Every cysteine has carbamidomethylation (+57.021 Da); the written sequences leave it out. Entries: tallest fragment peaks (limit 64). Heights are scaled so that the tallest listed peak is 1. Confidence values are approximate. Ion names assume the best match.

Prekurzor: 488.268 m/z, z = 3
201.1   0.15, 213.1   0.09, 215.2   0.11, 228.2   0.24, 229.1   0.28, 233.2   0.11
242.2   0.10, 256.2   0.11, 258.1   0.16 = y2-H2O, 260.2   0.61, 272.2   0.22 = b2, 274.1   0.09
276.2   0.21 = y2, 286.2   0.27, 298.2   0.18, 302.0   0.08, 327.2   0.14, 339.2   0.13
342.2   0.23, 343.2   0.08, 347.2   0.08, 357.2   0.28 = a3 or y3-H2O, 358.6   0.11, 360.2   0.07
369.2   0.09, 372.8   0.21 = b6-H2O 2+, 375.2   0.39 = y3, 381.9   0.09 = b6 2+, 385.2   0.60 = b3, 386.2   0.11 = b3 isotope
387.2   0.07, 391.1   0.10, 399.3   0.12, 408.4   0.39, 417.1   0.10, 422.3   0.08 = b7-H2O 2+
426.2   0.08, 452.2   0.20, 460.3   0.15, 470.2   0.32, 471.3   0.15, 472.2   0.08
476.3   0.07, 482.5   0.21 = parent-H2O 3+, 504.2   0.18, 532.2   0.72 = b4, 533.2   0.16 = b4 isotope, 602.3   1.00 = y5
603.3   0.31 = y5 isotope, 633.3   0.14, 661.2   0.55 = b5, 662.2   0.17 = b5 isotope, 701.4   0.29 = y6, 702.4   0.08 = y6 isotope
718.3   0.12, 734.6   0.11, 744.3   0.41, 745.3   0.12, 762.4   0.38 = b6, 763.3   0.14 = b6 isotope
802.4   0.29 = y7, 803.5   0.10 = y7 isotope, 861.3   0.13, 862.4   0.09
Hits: {"RDLFETVLNVEK": 0.99}
Modified residues: none; Formula: C65H107N17O21; Matched intensity: 51%; Backbone bonds with an ion: 8 of 11; From protein: Glucose-6-phosphate isomerase (pgi, P80860); Measured neutral mass: 1461.782 Da

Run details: The sample derives from Bacillus subtilis subsp. subtilis NCIB 3610 = ATCC 6051 = DSM 10. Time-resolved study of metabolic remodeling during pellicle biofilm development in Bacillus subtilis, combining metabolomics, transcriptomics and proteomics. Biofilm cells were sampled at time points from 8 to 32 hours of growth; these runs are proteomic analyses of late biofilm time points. The sample: strain: NCIB 3610; material: pellicle biofilm cells; time: 32 h. The protease used was trypsin. The fragmentation method was HCD. Low-resolution MS/MS; allow 0.5 m/z on fragment masses.